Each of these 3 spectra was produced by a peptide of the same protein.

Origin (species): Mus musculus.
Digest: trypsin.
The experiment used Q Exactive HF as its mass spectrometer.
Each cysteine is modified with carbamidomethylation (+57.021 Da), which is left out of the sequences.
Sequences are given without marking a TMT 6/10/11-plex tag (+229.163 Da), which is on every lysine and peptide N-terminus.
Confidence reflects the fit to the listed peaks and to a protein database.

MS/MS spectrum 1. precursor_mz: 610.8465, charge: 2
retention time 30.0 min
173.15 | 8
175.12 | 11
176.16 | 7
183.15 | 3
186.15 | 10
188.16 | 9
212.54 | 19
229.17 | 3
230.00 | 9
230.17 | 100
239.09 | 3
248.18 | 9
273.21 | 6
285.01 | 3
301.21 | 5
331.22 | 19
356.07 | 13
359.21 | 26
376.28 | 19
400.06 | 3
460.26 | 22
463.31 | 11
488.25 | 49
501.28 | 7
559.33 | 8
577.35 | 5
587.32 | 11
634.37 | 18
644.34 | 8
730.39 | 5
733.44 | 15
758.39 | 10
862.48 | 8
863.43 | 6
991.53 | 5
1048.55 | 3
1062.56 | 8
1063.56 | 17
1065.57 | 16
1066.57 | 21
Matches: {"EEVGNSK": "99%"}
Ions assigned: 230.17 [whole tag] | 488.25 [b2] | 359.21 [b1] | 460.26 [a2] | 376.28 [y1] | 331.22 [a1] | 634.37 [y4] | 733.44 [y5] | 463.31 [y2] | 587.32 [b3] | 758.39 [b5] | 559.33 [a3] | 862.48 [y6] | 644.34 [b4] | 577.35 [y3] | 730.39 [a5]

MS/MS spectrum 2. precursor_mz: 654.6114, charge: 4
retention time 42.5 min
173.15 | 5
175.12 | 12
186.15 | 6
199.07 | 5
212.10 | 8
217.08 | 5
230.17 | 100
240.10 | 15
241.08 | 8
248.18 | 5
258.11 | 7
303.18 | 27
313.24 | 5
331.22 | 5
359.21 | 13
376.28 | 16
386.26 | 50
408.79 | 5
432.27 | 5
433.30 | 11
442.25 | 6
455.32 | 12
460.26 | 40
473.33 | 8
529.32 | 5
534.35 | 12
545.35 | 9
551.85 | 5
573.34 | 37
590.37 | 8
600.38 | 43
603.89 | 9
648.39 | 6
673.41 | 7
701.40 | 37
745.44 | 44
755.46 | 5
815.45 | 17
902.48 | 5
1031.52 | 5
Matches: {"ETLQNSEQEQPKPNTGK": "99%"}
Ions assigned: 230.17 [whole tag] | 745.44 [y5] | 600.38 [y7++] | 460.26 [b2] | 701.40 [b4] | 573.34 [b3] | 815.45 [b5] | 376.28 [y1] | 240.10 [internal-EQ-H2O] | 359.21 [b1] | 455.32 [internal-PK] | 534.35 [y3] | 433.30 [y2] | 545.35 [a3] | 212.10 [internal-PN] | 258.11 [internal-EQ] | 673.41 [a4] | 442.25 [b2-H2O] | 648.39 [y4] | 1031.52 [b7] | 217.08 [internal-SE] | 902.48 [b6] | 199.07 [internal-SE-H2O] | 432.27 [a2] | 551.85 [y6++] | 331.22 [a1]

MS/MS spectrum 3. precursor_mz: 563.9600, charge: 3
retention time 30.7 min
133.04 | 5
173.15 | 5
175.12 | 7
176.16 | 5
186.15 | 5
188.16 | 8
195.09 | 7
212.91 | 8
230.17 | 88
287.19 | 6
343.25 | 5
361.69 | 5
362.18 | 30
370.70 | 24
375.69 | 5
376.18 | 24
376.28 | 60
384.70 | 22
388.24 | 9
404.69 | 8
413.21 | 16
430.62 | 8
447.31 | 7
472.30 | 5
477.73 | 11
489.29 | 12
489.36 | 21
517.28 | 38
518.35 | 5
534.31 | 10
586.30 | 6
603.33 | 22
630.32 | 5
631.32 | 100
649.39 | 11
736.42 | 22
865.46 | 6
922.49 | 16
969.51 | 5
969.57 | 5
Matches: {"GTENHGESCLK": "99%"}
Ions assigned: 631.32 [b4] | 230.17 [whole tag] | 376.28 [y1] | 517.28 [b3] | 376.18 [b5-NH3++] | 384.70 [b5++] | 603.33 [a4] | 736.42 [y4] | 489.36 [y2] | 413.21 [b6++] | 922.49 [y6] | 489.29 [a3] | 649.39 [y3] | 477.73 [b7++] | 388.24 [b2] | 404.69 [b6-NH3++] | 195.09 [internal-HG] | 287.19 [b1] | 865.46 [y5] | 375.69 [b5-H2O++] | 133.04 [immonium C(cam)]

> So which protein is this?
Leucine-rich repeat flightless-interacting protein 1 (Lrrfip1, Q3UZ39).

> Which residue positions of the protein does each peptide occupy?
ETLQNSEQEQPKPNTGK (260-276), GTENHGESCLK (436-446), EEVGNSK (715-721).

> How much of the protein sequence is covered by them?
35 of 729 amino acid residues (5%).